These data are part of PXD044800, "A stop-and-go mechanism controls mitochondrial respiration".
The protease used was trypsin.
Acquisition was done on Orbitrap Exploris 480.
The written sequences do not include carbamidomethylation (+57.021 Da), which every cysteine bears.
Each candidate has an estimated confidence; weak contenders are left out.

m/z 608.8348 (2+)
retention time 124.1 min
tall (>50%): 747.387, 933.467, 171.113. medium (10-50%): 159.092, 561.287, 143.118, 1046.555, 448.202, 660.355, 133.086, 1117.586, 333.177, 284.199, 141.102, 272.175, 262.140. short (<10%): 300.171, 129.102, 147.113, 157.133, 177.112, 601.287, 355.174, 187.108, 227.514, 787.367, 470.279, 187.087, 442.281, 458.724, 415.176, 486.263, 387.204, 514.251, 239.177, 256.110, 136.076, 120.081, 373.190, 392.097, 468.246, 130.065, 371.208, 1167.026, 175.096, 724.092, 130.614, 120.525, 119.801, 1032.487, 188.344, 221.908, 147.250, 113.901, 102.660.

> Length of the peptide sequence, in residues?
11 residues.

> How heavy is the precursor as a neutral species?
The value is 1215.655 Da, the product of (m/z − 1.00728) and 2.

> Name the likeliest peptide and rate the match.
VALWSVLDADK
Probability: 99%
Next best: none found

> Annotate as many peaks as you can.
y1-H2O = 129.102 | a2 = 143.118 | y1 = 147.113 | imm(W) = 159.092 | b2 = 171.113 | internal SV = 187.108 | y2 = 262.140 | internal LW-CO = 272.175 | b3 = 284.199 | internal LW = 300.171 | y3 = 333.177 | internal WSV-H2O = 355.174 | internal ALW = 371.208 | internal WSV = 373.190 | internal LWS = 387.204 | a4 = 442.281 | y4 = 448.202 | y8-NH3^2 = 458.724 | b4 = 470.279 | y5 = 561.287 | y6 = 660.355 | y7 = 747.387 | y8 = 933.467 | y9 = 1046.555 | y10 = 1117.586

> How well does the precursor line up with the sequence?
+4.2 ppm, based on a calculated m/z of 608.8322.

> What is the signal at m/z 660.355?
The ion at m/z 660.355 is y6, corresponding to the last 6 residues (VLDADK), charge 1+.

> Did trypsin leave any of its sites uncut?
None.